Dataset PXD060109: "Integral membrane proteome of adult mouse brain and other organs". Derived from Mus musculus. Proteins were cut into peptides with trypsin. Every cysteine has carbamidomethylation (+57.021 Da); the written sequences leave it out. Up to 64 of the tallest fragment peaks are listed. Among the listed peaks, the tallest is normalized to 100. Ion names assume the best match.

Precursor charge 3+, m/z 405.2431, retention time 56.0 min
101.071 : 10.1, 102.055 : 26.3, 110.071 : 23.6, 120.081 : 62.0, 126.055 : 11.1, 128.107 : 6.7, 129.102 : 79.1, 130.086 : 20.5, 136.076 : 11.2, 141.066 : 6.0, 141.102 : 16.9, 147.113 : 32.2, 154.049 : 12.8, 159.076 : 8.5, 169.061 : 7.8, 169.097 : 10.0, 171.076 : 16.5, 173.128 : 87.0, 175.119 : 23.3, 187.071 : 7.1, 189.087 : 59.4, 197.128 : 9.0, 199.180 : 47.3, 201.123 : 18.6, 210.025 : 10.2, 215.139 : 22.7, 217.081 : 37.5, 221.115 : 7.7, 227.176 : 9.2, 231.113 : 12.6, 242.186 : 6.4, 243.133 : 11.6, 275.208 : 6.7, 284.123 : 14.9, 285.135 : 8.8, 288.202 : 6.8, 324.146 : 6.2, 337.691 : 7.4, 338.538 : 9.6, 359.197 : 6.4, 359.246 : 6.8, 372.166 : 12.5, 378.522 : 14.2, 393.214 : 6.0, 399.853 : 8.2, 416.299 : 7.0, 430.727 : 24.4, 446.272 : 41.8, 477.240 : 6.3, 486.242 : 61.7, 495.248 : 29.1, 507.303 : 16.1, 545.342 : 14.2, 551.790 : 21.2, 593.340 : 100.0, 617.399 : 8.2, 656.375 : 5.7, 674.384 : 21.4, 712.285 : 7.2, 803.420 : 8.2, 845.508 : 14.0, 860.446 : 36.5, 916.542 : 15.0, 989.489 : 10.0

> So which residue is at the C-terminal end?
It is lysine (K).

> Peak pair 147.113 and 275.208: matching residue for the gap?
Gap of 128.095 observed, consistent with residue mass 128.095 for lysine (K).

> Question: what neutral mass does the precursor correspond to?
1212.707 Da, calculated as (m/z − 1.00728) × 3.

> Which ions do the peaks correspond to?
147.113 -> y1 +K; 275.208 -> y2 +K; 617.399 -> y5 +TQI; 845.508 -> y7 +DI; 916.542 -> y8 +A; 507.303 -> y9^2 +P; 338.538 -> y9^3; 201.123 -> b2 +TV; 129.102 -> y1-H2O; 130.086 -> y1-NH3; 173.128 -> a2; 101.071 -> Imm-Q

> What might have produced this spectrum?
- TVPADITQIKK (confidence 99%)
Looks chimeric with: LLEGEEERLK [z=3] - 227.176 -> b2; 416.299 -> y3; 545.342 -> y4; 674.384 -> y5; 803.420 -> y6; 860.446 -> y7; 989.489 -> y8